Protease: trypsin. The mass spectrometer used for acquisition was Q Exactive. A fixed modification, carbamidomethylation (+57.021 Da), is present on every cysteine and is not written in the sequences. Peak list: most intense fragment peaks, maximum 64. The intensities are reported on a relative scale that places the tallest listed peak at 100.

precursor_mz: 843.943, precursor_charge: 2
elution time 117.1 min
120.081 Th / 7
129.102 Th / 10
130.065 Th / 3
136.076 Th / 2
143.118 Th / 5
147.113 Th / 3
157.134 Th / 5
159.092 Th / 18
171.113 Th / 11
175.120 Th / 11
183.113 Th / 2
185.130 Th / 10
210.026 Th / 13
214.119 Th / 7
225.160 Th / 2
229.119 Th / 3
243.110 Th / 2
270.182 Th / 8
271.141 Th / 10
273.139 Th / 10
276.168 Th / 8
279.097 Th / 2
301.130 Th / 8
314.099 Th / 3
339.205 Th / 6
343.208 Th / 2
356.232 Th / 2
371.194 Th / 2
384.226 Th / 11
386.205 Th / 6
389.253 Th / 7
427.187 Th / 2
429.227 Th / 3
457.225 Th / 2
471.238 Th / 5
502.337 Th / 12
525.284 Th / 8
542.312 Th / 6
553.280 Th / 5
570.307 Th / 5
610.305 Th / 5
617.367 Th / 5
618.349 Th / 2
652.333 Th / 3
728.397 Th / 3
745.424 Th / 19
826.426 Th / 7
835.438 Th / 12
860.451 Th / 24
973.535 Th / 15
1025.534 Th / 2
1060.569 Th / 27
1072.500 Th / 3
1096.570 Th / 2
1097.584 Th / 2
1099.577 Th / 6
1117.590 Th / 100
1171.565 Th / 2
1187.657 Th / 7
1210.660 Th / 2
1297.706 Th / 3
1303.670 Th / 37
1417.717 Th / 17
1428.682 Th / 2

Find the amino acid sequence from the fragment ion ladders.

The precursor ion (m/z 843.943, charge 2+) has a neutral mass of 1685.871 Da.

The y-ion series, read from the C-terminus, with a start of 19.018 (water plus a proton):
y1 175.120: +156.102 = R
y2 276.168: +101.048 = T
y3 389.253: +113.085 = L/I
y4 502.337: +113.084 = L/I
y5 617.367: +115.030 = D
y6 745.424: +128.057 = Q
y7 860.451: +115.027 = D
y8 973.535: +113.084 = L/I
y9 1060.569: +87.034 = S
y10 1117.590: +57.021 = G
y11 1303.670: +186.080 = W
y12 1417.717: +114.047 = N
Between the last y ion and the whole peptide (MH+): 269.16 = a gap of unknown composition

b ladder as read from the N-terminus, with a proton (1.007) as the base:
b2 171.113: +170.106 = a gap that could be A + V, or G + L/I
b3 270.182: +99.069 = V
b4 384.226: +114.044 = N
b5 570.307: +186.081 = W

These singly charged ions give only part of the sequence: (170.106 Da)VNWGSLDQDLLTR. L is written for L/I.

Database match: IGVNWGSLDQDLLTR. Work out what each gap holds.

IG accounts for the 170.106 gap (calc. 170.106).
Its calculated mass is 1685.874 Da, and the precursor gives 1685.871.

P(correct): 99%
What each peak is: 143.118 is a2, 159.092 is immonium W, 171.113 is b2, 175.120 is y1, 214.119 is VN internal, 229.119 is LD internal, 270.182 is b3, 271.141 is GVN internal, 276.168 is y2, 301.130 is NW internal, 356.232 is a4, 384.226 is b4, 389.253 is y3, 457.225 is GVNW internal, 502.337 is y4, 542.312 is a5, 553.280 is b5-NH3, 570.307 is b5, 610.305 is b6-NH3, 617.367 is y5, 652.333 is y11++, 728.397 is y6-NH3, 745.424 is y6, 835.438 is precursor-NH3++, 860.451 is y7, 973.535 is y8, 1060.569 is y9, 1099.577 is y10-H2O, 1117.590 is y10, 1303.670 is y11, 1417.717 is y12